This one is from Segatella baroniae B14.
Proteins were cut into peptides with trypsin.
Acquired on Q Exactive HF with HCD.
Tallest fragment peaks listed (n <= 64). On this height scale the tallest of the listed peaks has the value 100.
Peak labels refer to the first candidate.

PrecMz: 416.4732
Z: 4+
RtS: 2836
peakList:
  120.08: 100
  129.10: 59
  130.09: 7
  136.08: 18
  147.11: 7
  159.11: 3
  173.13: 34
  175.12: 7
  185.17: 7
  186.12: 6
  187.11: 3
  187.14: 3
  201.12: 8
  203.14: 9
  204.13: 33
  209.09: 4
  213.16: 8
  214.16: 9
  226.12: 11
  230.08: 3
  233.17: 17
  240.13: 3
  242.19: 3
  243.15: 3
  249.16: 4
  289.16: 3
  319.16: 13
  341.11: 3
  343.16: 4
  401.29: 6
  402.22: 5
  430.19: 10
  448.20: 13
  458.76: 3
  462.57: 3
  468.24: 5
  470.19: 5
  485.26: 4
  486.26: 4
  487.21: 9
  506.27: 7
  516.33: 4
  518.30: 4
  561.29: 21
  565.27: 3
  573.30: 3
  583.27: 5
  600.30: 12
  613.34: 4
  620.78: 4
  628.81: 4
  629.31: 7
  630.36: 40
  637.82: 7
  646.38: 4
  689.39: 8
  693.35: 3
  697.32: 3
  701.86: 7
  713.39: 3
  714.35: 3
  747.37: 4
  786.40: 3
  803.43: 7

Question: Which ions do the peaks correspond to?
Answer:
120.08: immonium F
129.10: y(1)-18
204.13: y(2)
561.29: y(5)
233.17: a(2)
448.20: y(4)
319.16: y(3)
430.19: y(4)-18
487.21: int. KEND
689.39: y(6)
701.86: y(12)^2
629.31: y(11)-17^2
147.11: y(1)
803.43: y(7)
637.82: y(11)^2
130.09: y(1)-17
186.12: b(3)-18^2
468.24: y(12)^3
402.22: y(7)^2
628.81: y(11)-18^2
747.37: b(6)
343.16: int. NDL
486.26: int. KLED
518.30: b(4)
458.76: y(8)^2
693.35: y(12)-17^2
573.30: y(10)^2
187.11: y(2)-17
243.15: b(2)-18
242.19: int. IK
786.40: y(7)-17
230.08: int. ND

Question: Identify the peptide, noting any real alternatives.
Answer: FIKENDLNKLEDGK
How sure: 99%

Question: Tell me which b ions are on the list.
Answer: b4 and b6.

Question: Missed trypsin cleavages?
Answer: Missed cleavage count: 2; located after K3 and K9.

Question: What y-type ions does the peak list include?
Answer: y1, y2, y3, y4, y5, y6, y7, y8, y10, y11 and y12.

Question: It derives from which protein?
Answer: Uncharacterized protein (PBR_2624, D8DYX9), residues 25 to 38.